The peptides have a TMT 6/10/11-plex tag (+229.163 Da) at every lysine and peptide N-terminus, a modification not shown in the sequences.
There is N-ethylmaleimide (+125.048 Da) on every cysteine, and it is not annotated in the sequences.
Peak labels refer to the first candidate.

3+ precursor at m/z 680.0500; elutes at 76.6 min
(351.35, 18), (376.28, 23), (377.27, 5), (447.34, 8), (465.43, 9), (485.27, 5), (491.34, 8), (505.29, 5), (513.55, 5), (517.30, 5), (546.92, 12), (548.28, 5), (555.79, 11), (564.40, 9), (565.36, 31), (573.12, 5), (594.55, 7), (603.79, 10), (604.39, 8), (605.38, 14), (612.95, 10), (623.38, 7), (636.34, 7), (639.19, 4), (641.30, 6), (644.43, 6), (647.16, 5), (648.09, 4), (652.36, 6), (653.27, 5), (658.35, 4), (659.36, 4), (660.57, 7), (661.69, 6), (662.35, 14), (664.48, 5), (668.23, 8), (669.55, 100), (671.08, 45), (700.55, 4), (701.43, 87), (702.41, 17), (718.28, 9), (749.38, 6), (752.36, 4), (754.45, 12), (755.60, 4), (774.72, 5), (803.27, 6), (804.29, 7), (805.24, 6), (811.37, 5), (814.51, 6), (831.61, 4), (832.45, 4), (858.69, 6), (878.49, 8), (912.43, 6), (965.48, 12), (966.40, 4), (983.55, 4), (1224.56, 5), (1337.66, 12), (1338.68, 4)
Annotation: y1 (376.28), y2 (491.34), y3 (604.39), y4 (701.43), y4^2+ (351.35), y5 (814.51), b5 (749.38), b6 (878.49), b7^2+ (505.29), b8^2+ (555.79), b9 (1224.56), b9^2+ (612.95), b10 (1337.66), b10^2+ (669.55), b11^2+ (718.28), b8-H2O^2+ (546.92), b9-H2O^2+ (603.79), a3 (565.36), y1 M+1 (377.27), y4 M+1 (702.41), b10 M+1 (1338.68)
Likeliest peptide: TVYGVEMTNLPLDK - confident, 99%
Modifications: only the fixed ones
Chemical formula: C86[13C]8H154N18[15N]2O27S
Calculated monoisotopic mass: 2037.1222 Da
Share of listed intensity explained: 56%
Bonds covered: 9 of 13
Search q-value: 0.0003
Protein's organism: Mus musculus
Measured neutral mass: 2037.128 Da
Residues the ladder does not order: T1-V5

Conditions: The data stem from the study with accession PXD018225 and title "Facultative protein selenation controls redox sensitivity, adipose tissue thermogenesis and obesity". The sample under study is from Mus musculus. Digest: trypsin. Measured on LTQ Orbitrap Velos (CID). Fragment masses are of low resolution, good to about 0.5 m/z.